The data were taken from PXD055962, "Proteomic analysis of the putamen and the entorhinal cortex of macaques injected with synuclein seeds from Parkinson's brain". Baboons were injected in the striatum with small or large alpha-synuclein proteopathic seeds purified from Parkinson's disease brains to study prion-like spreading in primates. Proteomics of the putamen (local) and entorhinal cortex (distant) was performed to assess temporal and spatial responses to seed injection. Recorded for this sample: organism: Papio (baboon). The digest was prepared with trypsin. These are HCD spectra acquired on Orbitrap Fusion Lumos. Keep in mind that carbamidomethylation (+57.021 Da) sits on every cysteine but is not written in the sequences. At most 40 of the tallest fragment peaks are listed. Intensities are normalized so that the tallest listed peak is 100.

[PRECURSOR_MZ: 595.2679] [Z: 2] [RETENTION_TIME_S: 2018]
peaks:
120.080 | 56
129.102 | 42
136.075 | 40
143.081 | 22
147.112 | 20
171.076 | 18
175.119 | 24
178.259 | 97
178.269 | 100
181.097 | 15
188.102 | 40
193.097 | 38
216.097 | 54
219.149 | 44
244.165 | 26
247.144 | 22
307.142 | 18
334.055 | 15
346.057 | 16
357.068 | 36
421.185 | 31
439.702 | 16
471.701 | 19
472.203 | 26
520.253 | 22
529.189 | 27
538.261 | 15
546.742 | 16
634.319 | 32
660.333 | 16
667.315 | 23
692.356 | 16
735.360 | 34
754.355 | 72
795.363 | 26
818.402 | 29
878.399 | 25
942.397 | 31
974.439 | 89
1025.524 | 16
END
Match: NTGYSFVNCK - very strong, 99%
Mods: only the fixed ones
Theoretical neutral mass: 1188.5234 Da
Mass error: -1.8 ppm
Bonds covered: 7 of 9
Protein match: Elongation factor Ts, mitochondrial (TSFM, A0A2I3LG40)
Location: 113-122
Observed mass: 1188.521 Da
Order not fixed by the main ion series: N1-T2, G3-Y4
Fragment ions: 147.112 y1, 307.142 y2, 421.185 y3, 520.253 y4, 667.315 y5, 754.355 y6, 974.439 y8, 216.097 b2, 129.102 y1-H2O, 188.102 a2, 120.080 immonium F, 136.075 immonium Y